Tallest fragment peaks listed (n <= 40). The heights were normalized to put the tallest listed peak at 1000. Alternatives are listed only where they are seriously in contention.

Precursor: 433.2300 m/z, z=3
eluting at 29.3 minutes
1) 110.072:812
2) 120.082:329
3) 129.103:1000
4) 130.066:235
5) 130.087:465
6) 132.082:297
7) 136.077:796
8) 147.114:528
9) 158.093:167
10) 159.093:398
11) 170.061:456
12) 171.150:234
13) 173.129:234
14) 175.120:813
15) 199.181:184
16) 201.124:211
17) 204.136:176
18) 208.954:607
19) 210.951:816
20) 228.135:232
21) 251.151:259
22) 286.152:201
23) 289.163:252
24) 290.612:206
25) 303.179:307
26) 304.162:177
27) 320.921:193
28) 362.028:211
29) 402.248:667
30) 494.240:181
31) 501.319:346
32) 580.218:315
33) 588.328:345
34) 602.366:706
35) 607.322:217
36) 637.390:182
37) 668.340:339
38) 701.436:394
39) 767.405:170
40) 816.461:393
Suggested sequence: WTGHN[+0.9840]VTVVQR (confidence 99%)
Modifications: deamidation on N5 | Calculated monoisotopic mass: 1296.6575 Da | Explained intensity: 38% | Bond coverage: 7 of 10 | Organism: Homo sapiens | Order not fixed by the main ion series: W1-H4
Explained peaks: y1 = 175.12 | y2 = 303.18 | y3 = 402.25 | y4 = 501.32 | y5 = 602.37 | y6 = 701.44 | y7 = 816.46 | y1-17 = 158.09 | y2-17 = 286.15 | b5-17 = 580.22 | b5-17^2 = 290.61 | immonium H = 110.07 | immonium W = 159.09

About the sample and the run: Organism: Homo sapiens. Enzymatic digestion was performed using trypsin. Dissociation method: HCD.